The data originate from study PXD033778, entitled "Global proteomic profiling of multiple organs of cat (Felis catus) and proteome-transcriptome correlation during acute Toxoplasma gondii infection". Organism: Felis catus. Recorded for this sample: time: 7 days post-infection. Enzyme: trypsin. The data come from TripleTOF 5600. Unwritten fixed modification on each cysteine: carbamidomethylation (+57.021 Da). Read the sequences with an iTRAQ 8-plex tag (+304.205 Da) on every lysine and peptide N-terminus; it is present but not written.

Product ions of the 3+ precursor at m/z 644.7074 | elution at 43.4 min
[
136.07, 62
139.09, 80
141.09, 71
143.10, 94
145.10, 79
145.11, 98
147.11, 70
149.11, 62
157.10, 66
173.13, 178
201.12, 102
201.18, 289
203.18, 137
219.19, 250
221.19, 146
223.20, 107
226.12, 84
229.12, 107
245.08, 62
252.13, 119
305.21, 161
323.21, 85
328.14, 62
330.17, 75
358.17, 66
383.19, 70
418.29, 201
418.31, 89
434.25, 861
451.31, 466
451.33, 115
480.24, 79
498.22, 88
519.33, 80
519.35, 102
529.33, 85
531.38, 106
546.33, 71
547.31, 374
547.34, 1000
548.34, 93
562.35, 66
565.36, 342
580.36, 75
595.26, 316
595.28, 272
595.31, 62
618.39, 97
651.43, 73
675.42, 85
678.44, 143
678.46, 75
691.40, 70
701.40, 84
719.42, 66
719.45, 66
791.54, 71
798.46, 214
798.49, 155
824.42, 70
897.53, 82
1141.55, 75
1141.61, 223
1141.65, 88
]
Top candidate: ELPPGVEDLLNK (prob. 0.99)
Chemical formula: C73[13C]14H146N20[15N]2O26; Calculated mass: 1931.1189 Da; Precursor error: -9.6 ppm; Backbone bonds with an ion: 8 of 11; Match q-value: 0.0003; Protein match: Major vault protein (MVP, A0ABI7ZBV4); Residues: 418-429; Measured neutral mass: 1931.100 Da
Explained peaks: 252.13 (internal PPG) | 305.21 (intact tag) | 434.25 (b1) | 451.31 (y1) | 480.24 (internal PPGVE) | 498.22 (internal PGVED) | 519.35 (a2) | 529.33 (b2-H2O) | 547.34 (b2) | 548.34 (y2-NH3) | 565.36 (y2) | 678.44 (y3) | 791.54 (y4) | 798.46 (b5) | 897.53 (b6) | 1141.61 (b8)